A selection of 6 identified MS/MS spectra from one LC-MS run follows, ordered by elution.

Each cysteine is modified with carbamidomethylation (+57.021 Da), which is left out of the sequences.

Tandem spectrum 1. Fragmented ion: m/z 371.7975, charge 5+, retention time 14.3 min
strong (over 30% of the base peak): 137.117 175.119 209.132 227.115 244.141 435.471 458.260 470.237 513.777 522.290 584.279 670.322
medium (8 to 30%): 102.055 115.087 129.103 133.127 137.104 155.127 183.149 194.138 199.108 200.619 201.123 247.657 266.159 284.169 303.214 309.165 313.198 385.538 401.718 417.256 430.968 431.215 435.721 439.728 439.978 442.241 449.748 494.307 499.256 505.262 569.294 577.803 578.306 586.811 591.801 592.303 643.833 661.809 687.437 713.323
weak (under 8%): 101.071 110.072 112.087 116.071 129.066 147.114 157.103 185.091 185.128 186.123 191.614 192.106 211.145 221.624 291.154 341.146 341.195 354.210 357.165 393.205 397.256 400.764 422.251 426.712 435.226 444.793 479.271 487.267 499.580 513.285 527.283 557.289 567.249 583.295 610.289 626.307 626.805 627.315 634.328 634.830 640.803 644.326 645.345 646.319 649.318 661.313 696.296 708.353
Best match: VSRPENEQLRNDNKR (99%)
Theoretical neutral mass: 1853.9456 Da | Mass error: +3.0 ppm | Backbone bonds with an ion: 9 of 14 | Order not fixed by the main ion series: V1-P4, R10-D12
Annotated peaks: {"y7++": 458.260, "y3++": 209.132, "y8++": 522.290, "y1": 175.119, "SRPE internal": 470.237, "y8-NH3++": 513.777, "immonium E": 102.055, "y9++": 586.811, "y3-NH3++": 200.619, "y2": 303.214, "y7-NH3++": 449.748, "y10++": 643.833, "y6++": 401.718, "y3": 417.256, "y9-H2O++": 577.803, "immonium Q": 101.071, "y6-NH3++": 393.205, "y8-H2O++": 513.285, "y11++": 708.353, "b4-H2O": 422.251, "y10-H2O++": 634.830, "SRP internal": 341.195, "PEN internal": 341.146, "immonium R-NH3": 112.087}

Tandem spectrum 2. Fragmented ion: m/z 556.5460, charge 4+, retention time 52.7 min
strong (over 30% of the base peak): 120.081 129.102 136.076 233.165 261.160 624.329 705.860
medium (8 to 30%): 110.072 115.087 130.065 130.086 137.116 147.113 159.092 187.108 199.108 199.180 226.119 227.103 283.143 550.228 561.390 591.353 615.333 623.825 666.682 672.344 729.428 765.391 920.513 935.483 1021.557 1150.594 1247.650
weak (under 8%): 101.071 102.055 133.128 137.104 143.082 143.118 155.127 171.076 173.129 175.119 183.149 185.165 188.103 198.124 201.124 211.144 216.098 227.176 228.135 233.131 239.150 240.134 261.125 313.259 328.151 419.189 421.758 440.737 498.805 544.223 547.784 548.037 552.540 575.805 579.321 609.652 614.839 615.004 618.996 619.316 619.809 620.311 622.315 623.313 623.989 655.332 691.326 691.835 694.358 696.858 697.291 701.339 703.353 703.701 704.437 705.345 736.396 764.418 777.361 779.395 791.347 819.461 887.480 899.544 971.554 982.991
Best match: PQKPWDKDAWEIPRESIK (99%)
Theoretical neutral mass: 2222.1484 Da | Mass error: +2.9 ppm | Backbone bonds with an ion: 11 of 17 | Order not fixed by the main ion series: P1-Q2, P4-D6, P13-S16
Annotated peaks: {"y1-H2O": 129.102, "b2": 226.119, "immonium W": 159.092, "y6": 729.428, "y1": 147.113, "y1-NH3": 130.086, "y16+++": 666.682, "y11++": 672.344, "y15++": 935.483, "b5-NH3": 620.311, "b16+++": 655.332, "y10++": 614.839, "y15+++": 623.989, "immonium E": 102.055, "a2": 198.124, "y12++": 736.396, "y7++": 421.758, "immonium Q": 101.071, "y8": 971.554, "y9++": 579.321, "b11++": 691.326, "b7++": 440.737}

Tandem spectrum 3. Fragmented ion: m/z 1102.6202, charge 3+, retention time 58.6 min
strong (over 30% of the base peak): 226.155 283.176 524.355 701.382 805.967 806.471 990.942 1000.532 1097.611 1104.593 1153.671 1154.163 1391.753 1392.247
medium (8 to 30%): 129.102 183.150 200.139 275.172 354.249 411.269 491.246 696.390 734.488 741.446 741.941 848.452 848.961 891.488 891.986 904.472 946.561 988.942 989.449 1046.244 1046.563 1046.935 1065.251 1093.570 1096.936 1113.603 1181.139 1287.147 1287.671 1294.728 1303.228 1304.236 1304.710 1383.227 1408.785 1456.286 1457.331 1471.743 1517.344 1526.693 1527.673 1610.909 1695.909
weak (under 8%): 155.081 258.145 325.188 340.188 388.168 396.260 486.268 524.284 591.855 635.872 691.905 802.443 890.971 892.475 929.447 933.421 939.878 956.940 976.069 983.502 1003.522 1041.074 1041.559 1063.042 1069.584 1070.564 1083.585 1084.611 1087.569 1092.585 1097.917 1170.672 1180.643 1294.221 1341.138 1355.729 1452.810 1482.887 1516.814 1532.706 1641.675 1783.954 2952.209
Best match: IGPKKPLPDHVSIVEPKDEILPTTPISEQK (99%)
Theoretical neutral mass: 3304.8282 Da | Mass error: +3.2 ppm | Backbone bonds with an ion: 15 of 29 | Order not fixed by the main ion series: I1-K4, P6-L7, P8-D9, H10-V11, S12-I13, P16-D18, E19-I20, P22-T23, P25-I26, S27-E28, Q29-K30
Annotated peaks: {"y25++ isotope": 1392.247, "y9": 1000.532, "b5": 524.355, "b21++ isotope": 1154.163, "y25++": 1391.753, "b15++ isotope": 806.471, "y6": 701.382, "GPK internal": 283.176, "b21++": 1153.671, "b15++": 805.967, "y1-H2O": 129.102, "y15++ isotope": 848.961, "y15": 1695.909, "y4": 491.246, "b14++ isotope": 741.941, "PKK internal": 354.249, "y15++": 848.452, "b15": 1610.909, "y10": 1113.603, "b7": 734.488, "PKDEIL internal": 696.390, "y2": 275.172, "b14++": 741.446, "b9": 946.561, "GPKK internal": 411.269, "prec-NH3+++": 1096.936, "b24-NH3++": 1294.728, "y25-NH3++": 1383.227, "y16-NH3++": 904.472, "b24++": 1303.228, "y2-NH3": 258.145, "b18++": 976.069, "b4": 396.260, "b11++": 591.855, "b13++": 691.905, "y9-NH3": 983.502, "b24-H2O++": 1294.221, "y7": 802.443, "y12": 1355.729, "y21++": 1180.643}

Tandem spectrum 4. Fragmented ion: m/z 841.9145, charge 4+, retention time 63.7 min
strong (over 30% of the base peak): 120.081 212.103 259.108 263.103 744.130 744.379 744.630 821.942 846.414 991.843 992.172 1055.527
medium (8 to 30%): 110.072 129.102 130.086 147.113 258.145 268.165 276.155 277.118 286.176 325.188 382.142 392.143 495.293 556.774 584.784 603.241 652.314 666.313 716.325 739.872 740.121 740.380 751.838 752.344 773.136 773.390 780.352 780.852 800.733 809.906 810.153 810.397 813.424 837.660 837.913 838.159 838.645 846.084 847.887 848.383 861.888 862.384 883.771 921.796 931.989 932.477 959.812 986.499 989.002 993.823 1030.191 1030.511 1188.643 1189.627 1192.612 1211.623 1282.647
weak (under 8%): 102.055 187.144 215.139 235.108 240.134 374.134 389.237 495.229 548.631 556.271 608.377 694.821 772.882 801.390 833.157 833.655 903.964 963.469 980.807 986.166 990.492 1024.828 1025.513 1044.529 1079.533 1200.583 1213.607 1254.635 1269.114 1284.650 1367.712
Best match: [+42.0106]-SFDPNLLHNNGHNGYPNGTSAALRETGVIEK (90%)
Theoretical neutral mass: 3363.6232 Da | Mass error: +1.7 ppm | Backbone bonds with an ion: 12 of 30 | Order not fixed by the main ion series: S1-F2, P4-N5, H8-H12, P16-V28
Annotated peaks: {"y28+++ isotope": 992.172, "y28++++ isotope": 744.379, "immonium F": 120.081, "y16++": 821.942, "y28++++ 2nd isotope": 744.630, "y28++++": 744.130, "y28+++": 991.843, "b2-H2O": 259.108, "y24+++ isotope": 846.414, "prec-NH3++++ 2nd isotope": 838.159, "y1": 147.113, "prec-NH3++++ isotope": 837.913, "y1-H2O": 129.102, "prec-NH3++++": 837.660, "y2-H2O": 258.145, "b15++ isotope": 862.384, "y24+++": 846.084, "b29+++": 1030.511, "y2": 276.155, "immonium H": 110.072, "y29++++ isotope": 773.136, "PNL internal": 325.188, "b15++": 861.888, "y25+++": 883.771, "b6": 716.325, "y18++": 931.989, "y19++": 989.002, "y29++++ 2nd isotope": 773.390, "b3": 392.143, "y29+++": 1030.191, "y16-NH3++": 813.424, "y1-NH3": 130.086, "b14++ isotope": 780.852, "b5": 603.241, "b14++": 780.352, "b13++ isotope": 752.344, "b13++": 751.838, "b2": 277.118, "y3": 389.237, "y29++++": 772.882, "a1": 102.055, "b12++": 694.821, "b3-H2O": 374.134}

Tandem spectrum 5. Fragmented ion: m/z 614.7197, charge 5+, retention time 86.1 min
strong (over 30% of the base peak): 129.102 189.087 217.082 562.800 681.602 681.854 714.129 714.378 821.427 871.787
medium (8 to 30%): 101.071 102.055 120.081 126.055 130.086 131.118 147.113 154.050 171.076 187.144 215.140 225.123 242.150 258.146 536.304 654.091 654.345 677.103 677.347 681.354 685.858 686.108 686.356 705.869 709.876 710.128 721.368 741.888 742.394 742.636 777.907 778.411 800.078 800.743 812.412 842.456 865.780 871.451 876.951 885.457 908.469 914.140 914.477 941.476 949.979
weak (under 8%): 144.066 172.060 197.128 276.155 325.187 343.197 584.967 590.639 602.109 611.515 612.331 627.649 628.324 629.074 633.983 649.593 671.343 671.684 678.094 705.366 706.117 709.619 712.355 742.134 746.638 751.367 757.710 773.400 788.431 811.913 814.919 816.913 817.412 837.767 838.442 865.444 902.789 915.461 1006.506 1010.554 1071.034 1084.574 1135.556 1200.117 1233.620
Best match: SEIQTLKEEIEQSLTKRDEFEFLEK (99%)
Theoretical neutral mass: 3068.5554 Da | Mass error: +2.2 ppm | Backbone bonds with an ion: 19 of 24 | Order not fixed by the main ion series: S1-E2, K16-D18, F20-E21, F22-L23
Annotated peaks: {"a2": 189.087, "b2": 217.082, "y21+++ isotope": 871.787, "y1-H2O": 129.102, "y13++": 821.427, "y14++": 885.457, "y21+++": 871.451, "immonium E": 102.055, "immonium F": 120.081, "y11++": 721.368, "y15++": 949.979, "y22+++ isotope": 914.477, "y6": 812.412, "y1": 147.113, "y19+++": 800.078, "y12++ isotope": 778.411, "b6-H2O": 654.345, "y2-H2O": 258.146, "y7": 941.476, "y1-NH3": 130.086, "y14-NH3++": 876.951, "b12-H2O++": 705.869, "immonium Q": 101.071, "y22+++": 914.140, "y12++": 777.907, "y4": 536.304, "y2": 276.155, "y11-H2O++": 712.355, "y18++": 1135.556, "y17++": 1071.034, "b14++": 814.919, "y16++": 1006.506, "y20+++": 837.767, "b15++": 865.444, "IQT-H2O internal": 325.187, "y14+++": 590.639, "y16+++": 671.343, "IQT internal": 343.197}

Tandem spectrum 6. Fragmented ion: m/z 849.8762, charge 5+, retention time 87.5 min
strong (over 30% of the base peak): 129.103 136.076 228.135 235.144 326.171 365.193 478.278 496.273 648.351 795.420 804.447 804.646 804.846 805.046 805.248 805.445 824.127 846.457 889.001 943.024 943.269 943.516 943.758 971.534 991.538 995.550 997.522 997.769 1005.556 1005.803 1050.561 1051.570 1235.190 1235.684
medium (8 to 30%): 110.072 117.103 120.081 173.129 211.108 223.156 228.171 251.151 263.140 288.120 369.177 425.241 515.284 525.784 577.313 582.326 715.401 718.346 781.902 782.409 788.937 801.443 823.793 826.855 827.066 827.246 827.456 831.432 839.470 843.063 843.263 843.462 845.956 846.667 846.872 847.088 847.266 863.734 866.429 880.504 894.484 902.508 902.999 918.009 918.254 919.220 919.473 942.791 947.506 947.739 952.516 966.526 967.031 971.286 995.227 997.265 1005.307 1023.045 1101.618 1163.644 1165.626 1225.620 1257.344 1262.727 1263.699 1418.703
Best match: VQHITDATLAIVKGETVPLDVLQIKGEKEQPVFAMTGLR (99%)
Theoretical neutral mass: 4244.3243 Da | Mass error: +4.8 ppm | Backbone bonds with an ion: 21 of 38 | Order not fixed by the main ion series: V1-Q2, T5-T8, L9-A10, G14-E15, P18-D20, V21-L22, G26-Q30, M35-R39
Annotated peaks: {"y37^5 3rd isotope": 805.046, "y37^5 2nd isotope": 804.846, "y7": 795.420, "y37^5 isotope": 804.646, "y9": 991.538, "b3": 365.193, "y22++ isotope": 1235.684, "b20++": 1051.570, "PLD internal": 326.171, "y22+++ isotope": 824.127, "y37^5": 804.447, "b2": 228.135, "y22++": 1235.190, "b17++": 889.001, "prec-NH3^5": 846.457, "b4": 478.278, "y6": 648.351, "b10": 1050.561, "y9++": 496.273, "y15++": 845.956, "y17++ isotope": 967.031, "immonium H": 110.072, "y22+++": 823.793, "y5": 577.313, "b10++": 525.784, "y17++": 966.526, "y26+++": 952.516, "y14++ isotope": 782.409, "y8": 894.484, "immonium F": 120.081, "b12": 1262.727, "b11": 1163.644, "b8": 866.429, "y14++": 781.902, "y27+++": 995.227, "b16++": 839.470, "y16++": 902.508, "TDA internal": 288.120, "b11++": 582.326, "y19+++": 715.401, "b2-NH3": 211.108, "VPLD internal": 425.241, "b15++": 788.937}

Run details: The sample was sourced from Homo sapiens. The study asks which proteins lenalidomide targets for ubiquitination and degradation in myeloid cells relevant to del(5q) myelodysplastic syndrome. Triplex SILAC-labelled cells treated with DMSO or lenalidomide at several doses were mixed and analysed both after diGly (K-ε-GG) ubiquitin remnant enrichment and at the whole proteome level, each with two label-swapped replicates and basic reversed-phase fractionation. Protease used: trypsin. Tandem mass spectra were obtained by HCD.